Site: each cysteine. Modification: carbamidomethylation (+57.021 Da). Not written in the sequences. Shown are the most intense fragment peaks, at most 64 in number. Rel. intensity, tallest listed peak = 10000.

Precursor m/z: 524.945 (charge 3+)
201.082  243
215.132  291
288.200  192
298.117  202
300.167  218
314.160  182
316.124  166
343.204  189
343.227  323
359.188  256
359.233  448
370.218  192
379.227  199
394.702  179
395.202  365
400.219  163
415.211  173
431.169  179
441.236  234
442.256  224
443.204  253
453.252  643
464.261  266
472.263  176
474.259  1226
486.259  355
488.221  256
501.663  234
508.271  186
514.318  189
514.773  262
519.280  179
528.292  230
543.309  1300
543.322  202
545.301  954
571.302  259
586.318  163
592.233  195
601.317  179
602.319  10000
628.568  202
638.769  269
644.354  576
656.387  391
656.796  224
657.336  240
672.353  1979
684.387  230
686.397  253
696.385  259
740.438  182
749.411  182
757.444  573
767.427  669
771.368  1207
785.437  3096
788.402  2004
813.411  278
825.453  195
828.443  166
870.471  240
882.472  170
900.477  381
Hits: {"TKELAELWGADAIR": 0.99}
Elemental formula: C70H113N19O22
Bonds covered: 10 of 13
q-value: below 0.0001
Neutral mass: 1571.813 Da
Stretches of unproven order: T1-E3, I13-R14
Fragment assignments:
- y6, 602.32
- b7, 785.44
- y7, 788.40
- b6, 672.35
- b5, 543.31
- y4, 474.26
- y7-NH3, 771.37
- y5, 545.30
- b7-H2O, 767.43
- a6, 644.35
- y3, 359.23
- b8^2, 486.26
- b9^2, 514.77
- b3, 359.19
- internal LW, 300.17
- y2, 288.20
- y7^2, 394.70
- parent-NH3^3, 519.28
- b4, 472.26

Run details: The sample was digested using trypsin.